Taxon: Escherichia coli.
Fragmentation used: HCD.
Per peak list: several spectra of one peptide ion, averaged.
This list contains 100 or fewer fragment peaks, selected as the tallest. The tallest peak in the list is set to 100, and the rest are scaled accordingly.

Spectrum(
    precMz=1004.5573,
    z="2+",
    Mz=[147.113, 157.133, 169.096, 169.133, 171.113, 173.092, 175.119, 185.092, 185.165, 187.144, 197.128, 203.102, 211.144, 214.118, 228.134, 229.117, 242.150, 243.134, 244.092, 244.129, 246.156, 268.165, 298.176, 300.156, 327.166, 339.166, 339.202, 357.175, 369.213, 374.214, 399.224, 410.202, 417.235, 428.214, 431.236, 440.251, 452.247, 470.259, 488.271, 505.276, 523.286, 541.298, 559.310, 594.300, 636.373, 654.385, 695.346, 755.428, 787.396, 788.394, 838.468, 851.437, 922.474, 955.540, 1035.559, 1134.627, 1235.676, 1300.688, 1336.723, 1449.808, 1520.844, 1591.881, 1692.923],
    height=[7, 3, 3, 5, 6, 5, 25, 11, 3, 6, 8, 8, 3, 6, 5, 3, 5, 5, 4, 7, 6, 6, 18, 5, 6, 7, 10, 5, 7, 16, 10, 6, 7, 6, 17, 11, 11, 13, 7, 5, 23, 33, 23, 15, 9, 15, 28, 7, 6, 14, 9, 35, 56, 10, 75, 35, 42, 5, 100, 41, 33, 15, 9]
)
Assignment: TTLTAAITTVLAK[Formyl]TYGGAAR [firm, 99%]
Molecular formula: C88H150N24O29
Theoretical neutral mass: 2007.1001 Da
Matched intensity: 77%
Residues whose order the peaks leave open: G17-A18
Fragment assignments: y1 +R 175.12 | y2 +A 246.16 | y4 +GA 374.21 | y5 +G 431.24 | y6 +Y 594.30 | y7 +T 695.35 | y8 +K[Formyl] 851.44 | y9 +A 922.47 | y10 +L 1035.56 | y11 +V 1134.63 | y12 +T 1235.68 | y13 +T 1336.72 | y14 +I 1449.81 | y15 +A 1520.84 | y16 +A 1591.88 | y17 +T 1692.92 | b2 +TT 203.10 | b4 +LT 417.24 | b5 +A 488.27 | b6 +A 559.31 | b2-H2O 185.09 | b3-H2O 298.18 | b4-H2O 399.22 | b5-H2O 470.26 | b6-H2O 541.30 | b7-H2O 654.39 | b8-H2O 755.43 | b10-H2O 955.54 | internal TA 173.09 | internal AK[Formyl] 228.13 | internal TAA 244.13